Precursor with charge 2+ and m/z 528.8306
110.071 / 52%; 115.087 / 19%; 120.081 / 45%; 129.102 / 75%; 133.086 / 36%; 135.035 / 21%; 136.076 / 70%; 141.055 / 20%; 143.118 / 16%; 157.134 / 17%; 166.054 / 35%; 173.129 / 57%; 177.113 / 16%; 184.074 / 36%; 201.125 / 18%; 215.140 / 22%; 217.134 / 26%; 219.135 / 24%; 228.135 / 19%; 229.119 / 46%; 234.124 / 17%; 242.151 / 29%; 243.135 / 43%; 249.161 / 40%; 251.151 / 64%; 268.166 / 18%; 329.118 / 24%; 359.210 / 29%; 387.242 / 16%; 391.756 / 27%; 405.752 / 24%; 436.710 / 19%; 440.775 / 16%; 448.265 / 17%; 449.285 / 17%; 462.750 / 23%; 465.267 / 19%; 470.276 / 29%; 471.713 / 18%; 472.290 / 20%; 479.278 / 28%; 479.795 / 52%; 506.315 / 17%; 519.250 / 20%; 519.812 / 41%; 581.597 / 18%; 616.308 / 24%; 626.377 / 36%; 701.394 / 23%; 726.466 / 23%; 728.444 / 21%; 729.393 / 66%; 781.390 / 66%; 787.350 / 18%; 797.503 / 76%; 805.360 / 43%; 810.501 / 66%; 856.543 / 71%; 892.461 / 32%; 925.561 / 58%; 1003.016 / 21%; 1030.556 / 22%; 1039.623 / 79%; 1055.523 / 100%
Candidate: SLKRQIAQL
Estimated probability: 99%
Alternative assignments: none found
Molecular formula: C46H85N15O13; Explained intensity: 18%; Bonds covered: 5 of 8; Measured neutral mass: 1055.647 Da
Interpreted peaks:
m/z 173.129: a2
m/z 201.125: b2
m/z 242.151: y2-H2O
m/z 243.135: y2-NH3
m/z 726.466: b6
m/z 728.444: y6
m/z 797.503: b7
m/z 856.543: y7
m/z 925.561: b8

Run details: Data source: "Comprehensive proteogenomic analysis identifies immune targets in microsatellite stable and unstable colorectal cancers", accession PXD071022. Species of origin: Homo sapiens. Sample details: material: primary tumor tissue (colon); clinical group: colorectal adenocarcinoma; extract: HLA class I peptides (W6/32 immunoprecipitation). Measurement was carried out with no protease digestion. What were the spectra measured on? Orbitrap Ascend.